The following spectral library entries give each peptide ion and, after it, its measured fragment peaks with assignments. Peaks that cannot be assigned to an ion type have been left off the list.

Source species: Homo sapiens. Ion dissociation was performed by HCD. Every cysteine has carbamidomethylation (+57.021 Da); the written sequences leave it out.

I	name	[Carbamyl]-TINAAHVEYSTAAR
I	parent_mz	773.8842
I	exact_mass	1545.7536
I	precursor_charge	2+
Peak m/z,RA,Ion
136.0757,1307,imm Y
145.0609,1352,b_1+
158.0925,1023,y_1-NH3+
175.1191,2057,y_1+
181.1086,478,int. AH-CO
186.0873,1227,int. NA
209.1033,1312,int. AH
209.1396,1172,int. HV-CO
228.1343,1520,int. IN
229.1289,722,y_2-NH3+
237.1344,1158,int. HV
240.1342,3493,b_2-H2O+
246.1565,305,y_2+
257.1246,696,int. NAA
258.1448,1362,b_2+
280.1401,782,int. AAH
299.1711,908,int. INA
308.1712,610,int. AHV
317.1937,364,y_3+
355.1614,773,b_3-NH3+
372.1876,4541,b_3+
394.1838,897,int. NAAH
418.2402,811,y_4+
443.2245,5195,b_4+
505.2726,1595,y_5+
508.2548,379,y_9-H2O++
514.2650,782,b_5+
517.2569,4609,y_9++
552.7744,1108,y_10++
588.2936,1070,y_11++
623.3284,600,a_6+
634.2944,435,b_6-NH3+
645.3152,2176,y_12++
651.3199,1597,b_6+
668.3365,3755,y_6+
701.8574,891,y_13++
750.3933,405,b_7+
765.3712,539,p-NH3++
779.3680,544,y_7-H2O+
797.3787,8861,y_7+
879.4309,570,b_8+
896.4471,9228,y_8+
1016.4872,428,y_9-NH3+
1033.5062,9999,y_9+
1104.5430,5566,y_10+
1175.5793,2778,y_11+
1272.5962,433,y_12-NH3+
1289.6224,2602,y_12+
$$$$
How sure: 99%

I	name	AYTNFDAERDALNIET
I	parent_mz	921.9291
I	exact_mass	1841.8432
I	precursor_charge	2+
Peak m/z,RA,Ion
120.0658,951,y_1+
136.0757,5208,imm Y
198.0871,1776,int. TN-H2O
200.1397,3839,int. LN-CO
207.1129,9999,a_2+
215.1391,2683,int. IE-CO
216.0978,3201,int. TN
228.1345,4977,int. LN
231.0976,8443,y_2-H2O+
235.1078,6835,b_2+
243.1338,3324,int. IE
249.1090,1449,y_2+
262.1198,1425,int. NF
299.1726,670,int. ALN
318.1460,1720,b_3-H2O+
336.1555,2228,b_3+
344.1830,1477,y_3-H2O+
357.1785,1241,int. NIE
363.1692,870,int. TNF
377.1475,866,int. NFD
432.1868,1752,b_4-H2O+
450.2014,804,b_4+
583.2552,762,b_10-H2O++
583.7460,636,b_10-NH3++
592.2587,1168,b_10++
597.2689,935,b_5+
618.7756,1010,b_11-H2O++
619.2677,793,b_11-NH3++
732.8348,1010,b_13-NH3++
931.4960,924,y_8+
1060.5417,1112,y_9+
1131.5632,1727,y_10+
1166.4874,698,b_10-NH3+
1183.4988,3059,b_10+
1229.5863,1328,y_11-NH3+
1236.5393,737,b_11-H2O+
1237.5508,860,b_11-H2O+ isotope
1246.5994,2871,y_11+
1254.5454,3813,b_11+
1339.6306,3114,a_12+
1367.6212,4170,b_12+
1393.6636,1788,y_12+
1453.6713,1817,a_13+
1464.6641,981,b_13-NH3+
1465.6746,1530,b_13-NH3+ isotope
1481.6639,8816,b_13+
1507.7054,1659,y_13+
1608.7772,1108,y_14+
$$$$
How sure: 99%

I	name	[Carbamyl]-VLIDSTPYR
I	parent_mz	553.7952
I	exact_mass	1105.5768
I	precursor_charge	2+
Peak m/z,RA,Ion
86.0971,9999,imm L/I
112.0875,246,imm R-NH3
115.0869,6908,a_1+
136.0757,734,imm Y
143.0815,8983,b_1+
157.1085,129,y_1-H2O+
158.0923,649,y_1-NH3+
175.1190,1618,y_1+
199.1803,1538,int. LI-CO
201.1229,287,int. ID-CO
227.1756,448,int. LI
228.1701,536,a_2+
229.1176,412,int. ID
233.1283,296,int. PY-CO
256.1653,4772,b_2+
261.1231,370,int. PY
321.1550,303,y_2-NH3+
338.1812,126,y_2+
342.2025,491,int. LID
369.2480,169,b_3+
418.2084,2455,y_3-NH3+
435.2351,1387,y_3+
519.2556,140,y_4-NH3+
536.2867,572,y_4+
605.3032,249,y_5-H2O+
623.3143,4338,y_5+
720.3296,471,y_6-H2O+
738.3407,4975,y_6+
851.4248,2705,y_7+
964.5072,1081,y_8+
$$$$
How sure: 99%